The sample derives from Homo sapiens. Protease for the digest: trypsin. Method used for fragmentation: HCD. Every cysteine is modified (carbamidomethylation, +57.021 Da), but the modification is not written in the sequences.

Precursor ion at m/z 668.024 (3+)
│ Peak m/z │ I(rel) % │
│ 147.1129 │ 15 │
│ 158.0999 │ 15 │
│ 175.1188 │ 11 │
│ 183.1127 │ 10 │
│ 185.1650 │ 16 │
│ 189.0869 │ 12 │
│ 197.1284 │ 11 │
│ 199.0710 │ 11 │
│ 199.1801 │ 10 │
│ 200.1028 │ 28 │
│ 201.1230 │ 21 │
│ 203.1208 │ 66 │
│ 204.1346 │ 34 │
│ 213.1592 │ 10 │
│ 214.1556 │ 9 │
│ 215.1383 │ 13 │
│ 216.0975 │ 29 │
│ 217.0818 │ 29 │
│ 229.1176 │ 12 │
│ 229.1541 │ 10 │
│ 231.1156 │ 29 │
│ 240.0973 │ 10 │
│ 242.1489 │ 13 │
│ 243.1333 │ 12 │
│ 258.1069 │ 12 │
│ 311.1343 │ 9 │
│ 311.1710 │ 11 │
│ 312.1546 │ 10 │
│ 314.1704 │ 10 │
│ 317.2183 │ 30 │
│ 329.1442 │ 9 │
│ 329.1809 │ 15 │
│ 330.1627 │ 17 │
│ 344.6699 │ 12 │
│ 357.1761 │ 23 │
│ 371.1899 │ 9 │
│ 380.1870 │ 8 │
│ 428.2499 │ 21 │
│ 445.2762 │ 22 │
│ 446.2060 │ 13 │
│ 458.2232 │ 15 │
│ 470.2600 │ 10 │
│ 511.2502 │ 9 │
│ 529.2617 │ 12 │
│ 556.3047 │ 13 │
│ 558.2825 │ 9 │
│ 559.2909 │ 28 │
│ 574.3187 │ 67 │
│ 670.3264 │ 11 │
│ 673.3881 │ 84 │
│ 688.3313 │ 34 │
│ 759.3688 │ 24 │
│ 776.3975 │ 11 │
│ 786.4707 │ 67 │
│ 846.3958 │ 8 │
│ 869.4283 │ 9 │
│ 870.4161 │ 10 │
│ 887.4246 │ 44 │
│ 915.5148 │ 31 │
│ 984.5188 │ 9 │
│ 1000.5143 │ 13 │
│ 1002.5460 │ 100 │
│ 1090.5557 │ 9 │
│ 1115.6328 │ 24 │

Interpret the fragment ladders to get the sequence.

The precursor m/z of 668.024 at charge 3+ translates to a neutral mass of 2001.050 Da.

From the C-terminus, the y series, with water plus one proton (19.018) as its origin:
y1 147.1129: +128.0951 = K
y2 204.1346: +57.0217 = G
y3 317.2183: +113.0837 = L/I
y4 445.2762: +128.0579 = Q
y5 574.3187: +129.0425 = E
y6 673.3881: +99.0694 = V
y7 786.4707: +113.0826 = L/I
y8 915.5148: +129.0441 = E
y9 1002.5460: +87.0312 = S
y10 1115.6328: +113.0868 = L/I
End of the y ladder to MH+: 886.42 = a gap (residues unknown)

b series, N-terminal end first, starting from the mass of a proton (1.007):
b2 231.1156: +230.1083 = perhaps E + T, or M + V (order unknown)
b4 446.2060: +215.0904 = perhaps N + T, or Q + S (order unknown)
b5 559.2909: +113.0849 = L/I
b6 688.3313: +129.0404 = E
b7 759.3688: +71.0375 = A
b8 887.4246: +128.0558 = Q
b9 1000.5143: +113.0897 = L/I

From these steps alone: {230.1083}{215.0904}LEAQLSELVEQLGK. Any L could be I.

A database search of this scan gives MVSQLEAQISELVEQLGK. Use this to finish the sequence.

- MV: calculated 230.109, observed 230.1083
- SQ: calculated 215.091, observed 215.0904
Peptide mass: 2001.045 Da (calculated).

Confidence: secure
Fragment matches: y1 147.1129, int. IS-H2O 183.1127, int. LV-CO 185.1650, int. SE-CO 189.0869, int. SE-H2O 199.0710, int. AQ 200.1028, int. IS 201.1230, a2 203.1208, y2 204.1346, int. LV 213.1592, int. QL-CO 214.1556, int. LE-CO 215.1383, int. SQ 216.0975, int. SE 217.0818, int. VE 229.1176, b2 231.1156, int. EQ-H2O 240.0973, int. QL 242.1489, int. LE 243.1333, int. EQ 258.1069, int. EAQ-H2O 311.1343, int. SQL-H2O 311.1710, int. LEA 314.1704, y3 317.2183, int. EAQ 329.1442, int. SQL 329.1809, int. VEQ 357.1761, int. QLE 371.1899, y4-NH3 428.2499, y4 445.2762, b4 446.2060, int. SQLE 458.2232, int. LVEQ 470.2600, y5-H2O 556.3047, b5 559.2909, y5 574.3187, b6-H2O 670.3264, y6 673.3881, b6 688.3313, b7 759.3688, y7 786.4707, b8 887.4246, y8 915.5148, b9 1000.5143, y9 1002.5460, y10 1115.6328